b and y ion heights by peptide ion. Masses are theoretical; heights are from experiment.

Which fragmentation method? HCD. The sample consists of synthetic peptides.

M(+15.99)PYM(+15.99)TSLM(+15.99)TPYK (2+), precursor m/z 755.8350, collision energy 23
147.113,12 "y1"
245.095,50 "b2"
407.229,75 "y3"
408.159,50 "b3"
508.277,38 "y4"
555.194,25 "b4"
633.791,62 "y10^2+"
655.312,38 "y5"
682.317,62 "y11^2+"
768.396,38 "y6"
855.428,50 "y7"
956.476,100 "y8"
1103.511,50 "y9"
1266.574,25 "y10"

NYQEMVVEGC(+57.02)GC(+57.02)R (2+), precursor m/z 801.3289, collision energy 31
175.119,9 "y1"
278.114,15 "b2"
335.150,3 "y2"
392.171,9 "y3"
406.172,25 "b3"
535.215,21 "b4"
552.202,8 "y4"
609.223,62 "y5"
666.255,6 "b5"
738.266,56 "y6"
765.324,3 "b6"
837.334,100 "y7"
936.403,60 "y8"
1067.443,57 "y9"
1196.486,56 "y10"
1324.544,27 "y11"

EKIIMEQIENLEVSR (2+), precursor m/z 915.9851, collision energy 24
175.119,18 "y1"
258.145,18 "b2"
262.151,33 "y2"
361.219,19 "y3"
371.229,100 "b3"
484.313,59 "b4"
490.262,13 "y4"
603.346,13 "y5"
615.353,21 "b5"
717.389,44 "y6"
744.396,19 "b6"
787.416,13 "y13^2+"
846.432,76 "y7"
851.464,17 "y14^2+"
959.516,46 "y8"
985.539,36 "b8"
1087.574,42 "y9"
1114.581,13 "b9"
1216.617,69 "y10"
1341.708,14 "b11"
1347.657,94 "y11"
1460.741,64 "y12"

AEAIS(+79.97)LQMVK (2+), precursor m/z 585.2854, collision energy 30
147.113,36 "y1"
201.087,100 "b2"
246.181,14 "y2"
272.124,48 "b3"
377.222,24 "y3"
449.727,4 "y7^2+"
485.246,5 "y8^2+"
505.280,14 "y4"
618.364,13 "y5"
785.363,49 "y6"
969.484,24 "y8"

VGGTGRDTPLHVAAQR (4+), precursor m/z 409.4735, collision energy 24
157.097,2 "b2"
341.193,5 "y6^2+"
374.215,2 "y3"
421.226,1 "b13^3+"
445.252,9 "y4"
446.262,2 "y8^2+"
493.599,15 "y14^3+"
512.606,100 "y15^3+"
544.320,9 "y5"
546.283,4 "b11^2+"
681.379,2 "y6"

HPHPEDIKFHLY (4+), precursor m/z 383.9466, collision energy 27
182.081,36 "y1"
186.593,9 "b3^2+"
235.119,76 "b2"
295.165,11 "y2"
299.640,19 "b5^2+"
357.154,100 "b6^2+"
372.178,32 "b3"
387.869,13 "y9^3+"
410.739,54 "y6^2+"
413.540,24 "b10^3+"
432.224,8 "y3"
451.235,10 "b11^3+"
465.907,3 "y11^3+"
469.231,1 "b4"
532.774,3 "y8^2+"
551.277,5 "b9^2+"
579.293,25 "y4"
581.301,19 "y9^2+"
598.273,2 "b5"
619.807,3 "b10^2+"
707.388,24 "y5"
713.300,8 "b6"
935.499,2 "y7"
1064.541,1 "y8"

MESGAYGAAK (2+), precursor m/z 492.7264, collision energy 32
147.113,8 "y1"
218.150,9 "y2"
261.090,35 "b2"
289.187,7 "y3"
346.208,20 "y4"
348.122,4 "b3"
509.272,19 "y5"
580.309,7 "y6"
637.330,19 "y7"
724.362,100 "y8"
853.405,36 "y9"

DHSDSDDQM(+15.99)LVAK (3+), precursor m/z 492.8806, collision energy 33
147.113,100 "y1"
218.150,92 "y2"
253.093,87 "b2"
317.218,38 "y3"
340.125,13 "b3"
386.623,9 "b7^2+"
430.302,45 "y4"
450.652,6 "b8^2+"
455.152,29 "b4"
524.170,47 "b9^2+"
542.184,33 "b5"
577.338,33 "y5"
657.211,48 "b6"
705.396,10 "y6"
772.238,28 "b7"
900.297,21 "b8"
1047.332,13 "b9"
1160.416,3 "b10"

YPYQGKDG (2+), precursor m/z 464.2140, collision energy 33
191.066,12 "y2"
261.123,31 "b2"
319.161,6 "y3"
334.156,2 "y6^2+"
376.183,35 "y4"
382.682,100 "y7^2+"
424.187,3 "b3"
504.241,25 "y5"
667.305,51 "y6"
764.357,36 "y7"

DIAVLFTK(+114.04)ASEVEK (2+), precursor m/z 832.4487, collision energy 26
147.113,14 "y1"
229.118,27 "b2"
300.155,82 "b3"
399.224,60 "b4"
512.308,31 "b5"
591.298,12 "y5"
633.340,20 "y10^2+"
659.376,13 "b6"
662.336,23 "y6"
682.875,21 "y11^2+"
718.393,27 "y12^2+"
904.473,28 "y7"
1005.521,54 "y8"
1152.589,100 "y9"
1265.674,69 "y10"
1364.742,13 "y11"